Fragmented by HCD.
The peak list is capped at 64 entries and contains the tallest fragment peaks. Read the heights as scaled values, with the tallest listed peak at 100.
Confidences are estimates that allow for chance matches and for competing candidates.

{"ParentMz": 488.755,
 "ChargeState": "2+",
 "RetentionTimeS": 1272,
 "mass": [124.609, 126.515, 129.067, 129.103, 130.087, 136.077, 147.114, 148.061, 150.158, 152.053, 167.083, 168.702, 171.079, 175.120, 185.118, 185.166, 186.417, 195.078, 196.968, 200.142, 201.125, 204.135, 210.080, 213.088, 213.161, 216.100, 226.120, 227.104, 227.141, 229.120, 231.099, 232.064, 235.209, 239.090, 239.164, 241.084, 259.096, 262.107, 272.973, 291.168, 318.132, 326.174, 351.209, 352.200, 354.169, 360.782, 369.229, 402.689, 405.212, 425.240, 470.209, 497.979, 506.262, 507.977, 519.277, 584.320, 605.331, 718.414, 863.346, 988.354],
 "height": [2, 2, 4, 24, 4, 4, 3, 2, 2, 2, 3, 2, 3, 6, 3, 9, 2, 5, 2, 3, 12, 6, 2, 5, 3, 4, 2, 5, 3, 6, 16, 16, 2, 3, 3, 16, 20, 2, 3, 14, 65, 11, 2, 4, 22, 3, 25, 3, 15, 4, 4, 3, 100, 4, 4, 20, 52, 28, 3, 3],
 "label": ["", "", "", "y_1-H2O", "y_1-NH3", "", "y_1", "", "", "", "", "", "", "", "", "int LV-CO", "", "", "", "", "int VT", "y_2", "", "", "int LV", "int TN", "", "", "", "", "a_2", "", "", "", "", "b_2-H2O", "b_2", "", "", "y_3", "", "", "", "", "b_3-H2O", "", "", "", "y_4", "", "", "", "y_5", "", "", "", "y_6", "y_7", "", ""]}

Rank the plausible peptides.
{"EELVTNSGK": 0.99}

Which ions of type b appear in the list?
b2.